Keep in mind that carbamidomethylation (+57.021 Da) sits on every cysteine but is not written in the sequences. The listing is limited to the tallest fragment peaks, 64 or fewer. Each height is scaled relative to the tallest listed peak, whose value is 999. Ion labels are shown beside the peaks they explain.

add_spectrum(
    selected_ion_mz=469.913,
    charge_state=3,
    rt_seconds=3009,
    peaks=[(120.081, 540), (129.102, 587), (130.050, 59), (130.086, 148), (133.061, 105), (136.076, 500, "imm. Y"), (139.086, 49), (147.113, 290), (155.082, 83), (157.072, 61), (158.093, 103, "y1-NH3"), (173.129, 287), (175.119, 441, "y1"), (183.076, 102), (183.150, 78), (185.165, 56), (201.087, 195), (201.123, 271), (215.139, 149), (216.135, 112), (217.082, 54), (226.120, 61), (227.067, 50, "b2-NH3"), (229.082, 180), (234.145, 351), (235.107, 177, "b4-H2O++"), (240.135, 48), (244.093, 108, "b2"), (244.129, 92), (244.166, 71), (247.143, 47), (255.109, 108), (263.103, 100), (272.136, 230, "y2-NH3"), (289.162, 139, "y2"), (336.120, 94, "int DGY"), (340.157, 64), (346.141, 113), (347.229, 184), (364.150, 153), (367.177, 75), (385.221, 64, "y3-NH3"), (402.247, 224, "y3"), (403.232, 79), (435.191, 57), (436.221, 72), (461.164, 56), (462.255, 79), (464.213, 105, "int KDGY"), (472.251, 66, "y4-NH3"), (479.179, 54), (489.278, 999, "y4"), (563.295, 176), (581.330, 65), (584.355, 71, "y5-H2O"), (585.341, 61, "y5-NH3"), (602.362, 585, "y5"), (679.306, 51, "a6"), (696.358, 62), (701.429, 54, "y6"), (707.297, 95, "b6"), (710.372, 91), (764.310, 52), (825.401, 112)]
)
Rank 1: DQKDGYVLSLNR, 0.99
Elemental formula: C60H98N18O21
Monoisotopic mass: 1406.7154 Da
Cleavages seen: 7 of 11
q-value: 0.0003

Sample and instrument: Proteolysis: trypsin. The instrument in this experiment was Q Exactive; ions were fragmented by HCD.